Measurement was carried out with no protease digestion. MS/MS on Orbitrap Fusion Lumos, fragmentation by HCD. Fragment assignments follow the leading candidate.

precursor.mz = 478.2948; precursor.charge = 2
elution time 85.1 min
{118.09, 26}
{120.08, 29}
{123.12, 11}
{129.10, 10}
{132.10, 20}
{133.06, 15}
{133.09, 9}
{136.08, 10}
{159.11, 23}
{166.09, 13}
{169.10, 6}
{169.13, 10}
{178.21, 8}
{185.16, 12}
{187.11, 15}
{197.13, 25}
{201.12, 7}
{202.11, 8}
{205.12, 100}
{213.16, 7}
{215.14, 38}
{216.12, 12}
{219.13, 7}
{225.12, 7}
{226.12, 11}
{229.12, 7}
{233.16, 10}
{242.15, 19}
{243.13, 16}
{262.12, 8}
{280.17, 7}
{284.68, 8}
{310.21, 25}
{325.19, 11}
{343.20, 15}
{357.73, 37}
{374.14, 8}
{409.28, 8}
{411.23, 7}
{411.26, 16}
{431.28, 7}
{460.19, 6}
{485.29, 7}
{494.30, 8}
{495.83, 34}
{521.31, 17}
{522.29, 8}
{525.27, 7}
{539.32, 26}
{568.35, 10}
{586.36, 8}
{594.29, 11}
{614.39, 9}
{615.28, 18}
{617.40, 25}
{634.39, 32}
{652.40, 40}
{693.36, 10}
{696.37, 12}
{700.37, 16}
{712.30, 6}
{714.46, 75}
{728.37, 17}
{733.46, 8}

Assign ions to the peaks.
y1: 118.09
y2: 205.12
b2: 242.15
b3: 343.20
b5: 539.32
b6: 652.40
y2-H2O: 187.11
b2-NH3: 225.12
b3-H2O: 325.19
b5-H2O: 521.31
b5-NH3: 522.29
b6-H2O: 634.39
b7-H2O: 733.46
PVL internal: 310.21
PVLV internal: 409.28
LTPV internal: 411.26

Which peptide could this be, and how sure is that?
QLTPVLVSV
Match confidence: 99%

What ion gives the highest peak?
The signal at m/z 205.12 corresponds to y2, namely the last 2 residues (SV), charge 1+.